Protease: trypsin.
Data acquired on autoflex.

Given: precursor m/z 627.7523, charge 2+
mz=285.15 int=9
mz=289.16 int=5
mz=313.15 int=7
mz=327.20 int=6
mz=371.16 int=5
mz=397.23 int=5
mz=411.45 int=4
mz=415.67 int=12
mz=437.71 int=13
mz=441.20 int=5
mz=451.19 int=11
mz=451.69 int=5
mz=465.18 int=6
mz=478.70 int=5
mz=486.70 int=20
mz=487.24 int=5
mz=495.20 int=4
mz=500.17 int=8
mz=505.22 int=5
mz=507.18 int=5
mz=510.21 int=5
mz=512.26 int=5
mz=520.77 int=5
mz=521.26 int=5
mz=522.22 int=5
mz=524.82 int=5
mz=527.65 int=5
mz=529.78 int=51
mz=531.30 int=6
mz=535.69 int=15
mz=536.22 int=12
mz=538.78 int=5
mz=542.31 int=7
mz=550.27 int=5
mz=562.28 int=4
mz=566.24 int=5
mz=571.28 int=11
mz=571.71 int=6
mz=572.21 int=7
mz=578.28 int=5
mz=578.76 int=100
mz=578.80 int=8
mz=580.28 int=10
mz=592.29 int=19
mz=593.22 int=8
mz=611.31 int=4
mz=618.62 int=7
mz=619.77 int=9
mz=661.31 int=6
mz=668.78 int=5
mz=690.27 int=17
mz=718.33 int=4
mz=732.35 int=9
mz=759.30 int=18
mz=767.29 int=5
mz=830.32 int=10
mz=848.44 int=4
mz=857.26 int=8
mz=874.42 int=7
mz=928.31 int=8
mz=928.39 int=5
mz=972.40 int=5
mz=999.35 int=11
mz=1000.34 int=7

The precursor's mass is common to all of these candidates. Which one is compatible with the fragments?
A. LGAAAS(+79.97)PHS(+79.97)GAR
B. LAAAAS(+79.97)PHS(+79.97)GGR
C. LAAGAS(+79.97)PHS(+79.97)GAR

LAAAAS(+79.97)PHS(+79.97)GGR, listed as B. How many b and y ions does each candidate match? 1 for A, 9 for B and 3 for C.

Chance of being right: 0.99
Ions assigned: 285.15 = internal AAAA, 289.16 = y3+, 327.20 = b4+, 415.67 = y8-H3PO4++, 451.19 = y9-H3PO4++, 486.70 = y10-H3PO4++, 500.17 = y9++, 522.22 = y11-H3PO4++, 535.69 = y10++, 578.76 = precursor-H3PO4++, 592.29 = y6-H3PO4+, 593.22 = y5+, 690.27 = y6+, 759.30 = y7-H3PO4+, 830.32 = y8-H3PO4+, 857.26 = y7+, 928.31 = y8+, 972.40 = y10-H3PO4+, 999.35 = y9+